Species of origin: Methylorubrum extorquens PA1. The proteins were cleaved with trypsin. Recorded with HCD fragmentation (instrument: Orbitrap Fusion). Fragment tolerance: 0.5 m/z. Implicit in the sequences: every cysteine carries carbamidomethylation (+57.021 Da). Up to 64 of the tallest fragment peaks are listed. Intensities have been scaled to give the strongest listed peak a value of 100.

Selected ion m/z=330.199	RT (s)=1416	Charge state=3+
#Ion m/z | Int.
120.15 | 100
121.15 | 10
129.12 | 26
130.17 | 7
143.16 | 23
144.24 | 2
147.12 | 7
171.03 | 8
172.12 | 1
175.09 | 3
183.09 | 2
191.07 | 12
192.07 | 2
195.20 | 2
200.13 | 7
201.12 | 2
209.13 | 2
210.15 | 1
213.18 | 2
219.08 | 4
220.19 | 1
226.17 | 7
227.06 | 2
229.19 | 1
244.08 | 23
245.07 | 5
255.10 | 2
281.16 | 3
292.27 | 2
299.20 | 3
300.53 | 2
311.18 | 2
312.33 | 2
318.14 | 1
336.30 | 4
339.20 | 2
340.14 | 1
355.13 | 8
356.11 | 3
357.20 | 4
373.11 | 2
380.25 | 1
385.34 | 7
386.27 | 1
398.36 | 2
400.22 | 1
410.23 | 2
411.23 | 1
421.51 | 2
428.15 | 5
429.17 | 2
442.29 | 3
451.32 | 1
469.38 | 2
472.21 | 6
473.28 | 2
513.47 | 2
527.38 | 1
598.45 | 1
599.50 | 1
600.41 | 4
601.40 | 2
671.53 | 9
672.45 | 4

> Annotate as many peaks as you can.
{"147.12": "y1 +K", "244.08": "y2 +P", "472.21": "y4 +VE", "600.41": "y5 +K", "671.53": "y6 +A", "336.30": "y6²⁺", "219.08": "b2 +FA", "129.12": "y1-H2O", "226.17": "y2-H2O", "355.13": "y3-H2O", "191.07": "a2", "120.15": "Imm-F", "473.28": "y4 M+1", "601.40": "y5 M+1", "672.45": "y6 M+1"}

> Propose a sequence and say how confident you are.
FAVAKVEPK, 0.99

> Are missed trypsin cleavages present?
1 (after K5).